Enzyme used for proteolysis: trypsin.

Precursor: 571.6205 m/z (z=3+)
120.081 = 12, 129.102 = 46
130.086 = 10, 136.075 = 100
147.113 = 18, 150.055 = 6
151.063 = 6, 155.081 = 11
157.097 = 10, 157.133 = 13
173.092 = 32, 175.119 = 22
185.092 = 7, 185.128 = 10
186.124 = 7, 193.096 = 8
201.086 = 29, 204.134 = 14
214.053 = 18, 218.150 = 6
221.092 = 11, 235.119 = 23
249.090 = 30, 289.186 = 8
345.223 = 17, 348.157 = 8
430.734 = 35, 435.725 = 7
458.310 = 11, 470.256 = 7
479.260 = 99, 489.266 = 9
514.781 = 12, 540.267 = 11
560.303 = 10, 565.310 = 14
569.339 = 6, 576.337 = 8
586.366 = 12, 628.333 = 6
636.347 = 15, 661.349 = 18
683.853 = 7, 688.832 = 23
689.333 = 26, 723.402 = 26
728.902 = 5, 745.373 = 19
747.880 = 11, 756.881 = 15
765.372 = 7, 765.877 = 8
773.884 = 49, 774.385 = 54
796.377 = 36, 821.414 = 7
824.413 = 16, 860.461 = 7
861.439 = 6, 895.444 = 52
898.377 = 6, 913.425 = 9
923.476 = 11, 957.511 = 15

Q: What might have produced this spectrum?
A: AEEQGFKVYTAAEAAK
Reliability: almost certain

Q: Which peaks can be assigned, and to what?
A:
147.113	y(1)
218.150	y(2)
289.186	y(3)
489.266	y(5)
560.303	y(6)
661.349	y(7)
824.413	y(8)
923.476	y(9)
628.333	y(12)++
756.881	y(14)++
821.414	y(15)++
201.086	b(2)
129.102	y(1)-H2O
130.086	y(1)-NH3
683.853	y(13)-NH3++
747.880	y(14)-H2O++
173.092	a(2)
120.081	imm. F
136.075	imm. Y
Likely co-fragmented peptide: TM[+15.9949]VC[+57.0215]AGGYIR, 2+, precursor 572.27. Ions: y(1) 175.119, b(2) 249.090, b(3) 348.157, y(5) 565.310, y(6) 636.347, y(7) 796.377, y(8) 895.444